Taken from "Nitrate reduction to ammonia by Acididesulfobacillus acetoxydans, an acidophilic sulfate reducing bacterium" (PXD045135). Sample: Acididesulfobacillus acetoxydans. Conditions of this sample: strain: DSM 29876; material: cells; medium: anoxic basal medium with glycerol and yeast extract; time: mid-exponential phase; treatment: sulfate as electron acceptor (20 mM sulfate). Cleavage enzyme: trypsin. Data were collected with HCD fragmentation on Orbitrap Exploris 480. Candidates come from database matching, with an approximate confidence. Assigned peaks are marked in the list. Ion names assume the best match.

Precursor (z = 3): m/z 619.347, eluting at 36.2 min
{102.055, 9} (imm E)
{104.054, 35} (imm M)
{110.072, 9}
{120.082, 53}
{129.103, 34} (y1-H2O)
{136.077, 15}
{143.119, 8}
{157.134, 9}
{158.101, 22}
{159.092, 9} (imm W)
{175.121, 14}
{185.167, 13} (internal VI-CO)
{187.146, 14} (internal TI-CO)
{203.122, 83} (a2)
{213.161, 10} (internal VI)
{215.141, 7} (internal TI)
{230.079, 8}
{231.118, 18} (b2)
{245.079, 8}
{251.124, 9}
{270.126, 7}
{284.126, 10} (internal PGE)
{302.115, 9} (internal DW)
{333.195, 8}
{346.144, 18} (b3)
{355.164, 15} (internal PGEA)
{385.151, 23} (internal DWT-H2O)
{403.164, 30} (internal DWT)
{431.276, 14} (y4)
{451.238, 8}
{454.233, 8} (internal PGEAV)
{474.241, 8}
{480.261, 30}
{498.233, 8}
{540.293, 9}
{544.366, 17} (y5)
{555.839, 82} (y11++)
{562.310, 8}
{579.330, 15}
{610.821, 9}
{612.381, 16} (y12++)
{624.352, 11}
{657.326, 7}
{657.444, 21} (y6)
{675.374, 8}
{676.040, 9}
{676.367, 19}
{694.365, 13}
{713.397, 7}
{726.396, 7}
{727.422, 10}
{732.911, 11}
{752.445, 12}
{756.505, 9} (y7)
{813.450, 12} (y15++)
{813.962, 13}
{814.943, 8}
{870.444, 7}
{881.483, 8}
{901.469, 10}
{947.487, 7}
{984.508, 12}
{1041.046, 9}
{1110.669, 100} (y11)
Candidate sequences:
- MVDWTIPGEAVILGRAK - 99%
Calculated mass: 1855.0026 Da | Bond coverage: 8 of 16 | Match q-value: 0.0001 | Protein match: CO-methylating acetyl-CoA synthase (DEACI_1304, A0A8S0WGF2) | Residues: 145-161 | Order not shown by the fragments: M1-V2, W4-T5, P7-A10, G14-K17